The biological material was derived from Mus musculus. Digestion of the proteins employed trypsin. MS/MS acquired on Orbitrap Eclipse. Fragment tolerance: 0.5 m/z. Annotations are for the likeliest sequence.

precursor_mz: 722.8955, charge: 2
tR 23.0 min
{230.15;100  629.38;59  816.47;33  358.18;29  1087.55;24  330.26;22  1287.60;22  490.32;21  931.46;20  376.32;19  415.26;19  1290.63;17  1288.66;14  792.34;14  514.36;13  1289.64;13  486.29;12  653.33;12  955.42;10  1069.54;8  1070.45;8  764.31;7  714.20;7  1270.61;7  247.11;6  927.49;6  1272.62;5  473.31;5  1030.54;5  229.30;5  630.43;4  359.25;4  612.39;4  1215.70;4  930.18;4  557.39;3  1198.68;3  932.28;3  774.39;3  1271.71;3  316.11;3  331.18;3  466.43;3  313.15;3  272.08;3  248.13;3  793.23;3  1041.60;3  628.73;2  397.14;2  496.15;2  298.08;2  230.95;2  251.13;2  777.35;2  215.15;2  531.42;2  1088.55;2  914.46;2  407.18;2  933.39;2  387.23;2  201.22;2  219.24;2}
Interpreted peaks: y1 at 376.32, y2 at 490.32, y3 at 653.33, y4 at 816.47, y5 at 931.46, y5 2+ at 466.43, y6 at 1030.54, y7 at 1087.55, b1 at 358.18, b2 at 415.26, b3 at 514.36, b4 at 629.38, b5 at 792.34, b6 at 955.42, b7 at 1069.54, y2-NH3 at 473.31, y5-NH3 at 914.46, b4-NH3 at 612.39, b5-H2O at 774.39, a1 at 330.26, a2 at 387.23, a3 at 486.29, a6 at 927.49, a7 at 1041.60, b4 13C at 630.43, b5 13C at 793.23, y5 13C at 932.28, y7 13C at 1088.55
Match: [TMT6plex]-QGVDYYNK[TMT6plex] [99%]
Modified residues: a TMT 6/10/11-plex tag on the N-terminus and a TMT 6/10/11-plex tag on K8
Chemical formula: C60[13C]8H103N13[15N]2O19
Precursor mass error: +0.1 ppm
Share of listed intensity explained: 57%
Bonds covered: 7 of 7
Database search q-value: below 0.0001
Taxon: Mus musculus
Measured neutral mass: 1443.776 Da